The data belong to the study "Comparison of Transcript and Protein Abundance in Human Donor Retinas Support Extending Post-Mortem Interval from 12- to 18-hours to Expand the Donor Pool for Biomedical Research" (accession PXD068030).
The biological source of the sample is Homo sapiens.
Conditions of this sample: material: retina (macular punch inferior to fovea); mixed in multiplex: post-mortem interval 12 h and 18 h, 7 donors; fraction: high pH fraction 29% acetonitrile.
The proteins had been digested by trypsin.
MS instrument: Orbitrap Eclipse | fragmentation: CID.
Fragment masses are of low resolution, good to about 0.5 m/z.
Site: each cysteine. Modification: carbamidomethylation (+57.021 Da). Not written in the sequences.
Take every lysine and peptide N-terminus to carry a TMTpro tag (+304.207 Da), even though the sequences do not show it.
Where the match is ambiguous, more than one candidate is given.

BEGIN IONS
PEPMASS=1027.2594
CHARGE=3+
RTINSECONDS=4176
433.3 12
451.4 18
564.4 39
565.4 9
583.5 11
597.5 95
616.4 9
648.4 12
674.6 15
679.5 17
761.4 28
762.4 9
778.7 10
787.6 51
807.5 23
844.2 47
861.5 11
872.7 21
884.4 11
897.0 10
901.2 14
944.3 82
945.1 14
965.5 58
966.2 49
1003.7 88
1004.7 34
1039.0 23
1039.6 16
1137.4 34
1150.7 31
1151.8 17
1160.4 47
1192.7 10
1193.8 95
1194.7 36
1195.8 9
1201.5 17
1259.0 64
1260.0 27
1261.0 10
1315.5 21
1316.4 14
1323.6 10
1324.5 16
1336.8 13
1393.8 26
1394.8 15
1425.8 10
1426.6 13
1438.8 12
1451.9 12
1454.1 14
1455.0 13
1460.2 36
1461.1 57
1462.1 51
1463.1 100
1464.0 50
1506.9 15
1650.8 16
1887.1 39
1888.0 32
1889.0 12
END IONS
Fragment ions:
y_1 +K	451.4
y_2 +L	564.4
y_3 +D	679.5
y_4 +Q	807.5
y_6 +PV	1003.7
y_7 +F	1150.7
y_9 +GE	1336.8
y_10 +G	1393.8
y_11 +L	1506.9
y_15	1887.1
y_15 2+	944.3
y_16 2+ +K	1160.4
y_19 2+ +QSI	1324.5
b_1 +Q	433.3
b_3 +QS	648.4
b_4 +I	761.4
b_5 +K	1193.8
b_5 2+	597.5
b_7 2+ +PG	674.6
b_9 2+ +PE	787.6
b_10 2+ +L	844.2
b_11 2+ +G	872.7
b_12 2+ +G	901.2
b_13 2+ +E	965.5
b_14 2+ +F	1039.0
b_16 2+ +PV	1137.4
b_17 2+ +Q	1201.5
b_18 2+ +D	1259.0
b_19 2+ or y_19-H2O 2+	1315.5
y_2 13C	565.4
b_4 13C	762.4
y_6 13C	1004.7
y_7 13C	1151.8
b_5 13C	1194.7
y_10 13C	1394.8
y_15 13C	1888.0
ID: QQSIKPGPELGGEFPVQDLK
Est. probability: 99%
Also possible: none in contention
Modifications: only the fixed ones; Monoisotopic mass: 3078.7535 Da; Matched intensity: 66%; Bond coverage: 15 of 19; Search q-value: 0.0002; From protein: MAP kinase-activating death domain protein (MADD, Q8WXG6); Protein positions: 1533-1552; Organism: Homo sapiens; Residues the ladder does not order: Q2-S3, P6-G7, P8-E9, P15-V16